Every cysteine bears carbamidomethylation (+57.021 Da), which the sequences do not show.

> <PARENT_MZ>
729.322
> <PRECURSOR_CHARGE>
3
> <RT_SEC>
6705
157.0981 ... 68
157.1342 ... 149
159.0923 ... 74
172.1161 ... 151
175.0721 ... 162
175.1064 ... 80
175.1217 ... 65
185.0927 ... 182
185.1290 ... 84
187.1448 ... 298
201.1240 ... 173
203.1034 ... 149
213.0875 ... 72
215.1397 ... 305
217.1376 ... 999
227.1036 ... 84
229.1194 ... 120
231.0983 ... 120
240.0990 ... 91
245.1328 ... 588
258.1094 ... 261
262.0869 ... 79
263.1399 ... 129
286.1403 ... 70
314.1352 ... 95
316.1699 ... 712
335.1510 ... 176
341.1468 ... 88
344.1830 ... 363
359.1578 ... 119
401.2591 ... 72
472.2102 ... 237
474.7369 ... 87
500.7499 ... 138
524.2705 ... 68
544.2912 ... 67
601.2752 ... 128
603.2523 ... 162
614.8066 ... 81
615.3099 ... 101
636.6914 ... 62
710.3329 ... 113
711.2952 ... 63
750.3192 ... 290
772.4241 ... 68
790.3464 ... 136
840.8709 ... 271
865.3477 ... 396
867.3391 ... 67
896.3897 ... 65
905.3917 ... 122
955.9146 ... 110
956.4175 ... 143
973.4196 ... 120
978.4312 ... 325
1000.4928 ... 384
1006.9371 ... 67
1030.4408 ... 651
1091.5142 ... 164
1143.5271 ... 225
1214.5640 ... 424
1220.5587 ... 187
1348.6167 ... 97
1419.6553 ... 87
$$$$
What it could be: {"SSTTETCAQELLDFMHCR": "99%"}
Chemical formula: C88H140N26O33S3 | Cleavages seen: 16 of 17 | Protein: Ubiquinol-cytochrome C reductase hinge domain-containing protein (NEMVEDRAFT_v1g243558, A7S8G0) | Residues: 74-91 | Taxon: Nematostella vectensis | Measured neutral mass: 2184.944 Da
Peak assignments: b2 at 175.0721, y1 at 175.1217, b3-H2O at 258.1094, y2 at 335.1510, b4-H2O at 359.1578, y3 at 472.2102, y4 at 603.2523, y11++ at 710.3329, y5 at 750.3192, y12++ at 790.3464, y13++ at 840.8709, y6 at 865.3477, y14-H2O++ at 896.3897, y14++ at 905.3917, y15++ at 955.9146, y15++ 13C at 956.4175, y7 at 978.4312, y8 at 1091.5142, y9 at 1220.5587, y10 at 1348.6167, y11 at 1419.6553

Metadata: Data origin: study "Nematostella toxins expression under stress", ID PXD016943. organism=Nematostella vectensis. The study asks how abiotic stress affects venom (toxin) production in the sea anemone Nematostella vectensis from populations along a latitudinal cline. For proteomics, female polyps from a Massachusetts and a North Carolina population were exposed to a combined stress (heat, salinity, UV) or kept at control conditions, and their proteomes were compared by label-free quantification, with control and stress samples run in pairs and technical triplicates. Conditions of this sample: material: whole polyps (3 females pooled); strain: North Carolina population; treatment: control (20 °C, normal conditions). Proteins were subjected to digestion with trypsin. Acquisition details: instrument Q Exactive, fragmentation HCD.